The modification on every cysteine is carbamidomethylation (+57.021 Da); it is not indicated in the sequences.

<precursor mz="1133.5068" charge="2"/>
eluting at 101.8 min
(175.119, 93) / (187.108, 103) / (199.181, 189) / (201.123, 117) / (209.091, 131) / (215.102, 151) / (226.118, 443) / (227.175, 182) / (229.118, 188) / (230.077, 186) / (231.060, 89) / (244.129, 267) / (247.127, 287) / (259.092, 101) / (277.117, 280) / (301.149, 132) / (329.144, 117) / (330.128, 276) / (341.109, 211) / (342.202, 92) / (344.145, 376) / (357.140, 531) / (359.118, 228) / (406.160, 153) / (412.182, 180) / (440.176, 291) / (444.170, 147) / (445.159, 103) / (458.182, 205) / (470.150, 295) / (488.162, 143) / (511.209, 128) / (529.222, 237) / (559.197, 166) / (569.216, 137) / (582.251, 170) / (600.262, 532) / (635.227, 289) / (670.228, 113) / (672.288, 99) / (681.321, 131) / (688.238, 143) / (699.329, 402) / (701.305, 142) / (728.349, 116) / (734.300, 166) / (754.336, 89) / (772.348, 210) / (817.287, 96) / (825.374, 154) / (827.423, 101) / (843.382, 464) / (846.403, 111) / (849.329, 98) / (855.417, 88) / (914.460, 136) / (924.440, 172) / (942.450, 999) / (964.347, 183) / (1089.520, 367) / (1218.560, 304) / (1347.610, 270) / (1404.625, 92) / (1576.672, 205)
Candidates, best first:
#1 PSGDTAAVFEEGGDVDDLLDMI, probability 90%
Calculated mass: 2264.9995 Da | Precursor error: -0.2 ppm | Cleavages seen: 6 of 21 | Protein: X-ray repair cross-complementing protein 5 (XRCC5, P13010) | Protein's organism: Homo sapiens | Measured neutral mass: 2264.999 Da | Residues whose order the peaks leave open: P1-D4, E10-I22
Interpreted peaks:
| m/z | ion |
|---|---|
| 226.118 | int. TAA-H2O |
| 230.077 | int. GGD |
| 244.129 | int. TAA |
| 329.144 | a4 |
| 330.128 | int. DVD |
| 342.202 | int. DLL |
| 344.145 | int. DDL |
| 357.140 | b4 |
| 359.118 | int. EGGD |
| 406.160 | int. FEE |
| 440.176 | b5-H2O |
| 445.159 | int. DVDD |
| 458.182 | b5 |
| 511.209 | b6-H2O |
| 529.222 | b6 |
| 582.251 | b7-H2O |
| 600.262 | b7 |
| 681.321 | b8-H2O |
| 699.329 | b8 |
| 846.403 | b9 |

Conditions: The sample was taken from Homo sapiens. The peptides come from proteins digested with trypsin. Fragment spectra were generated by HCD and measured on Q Exactive.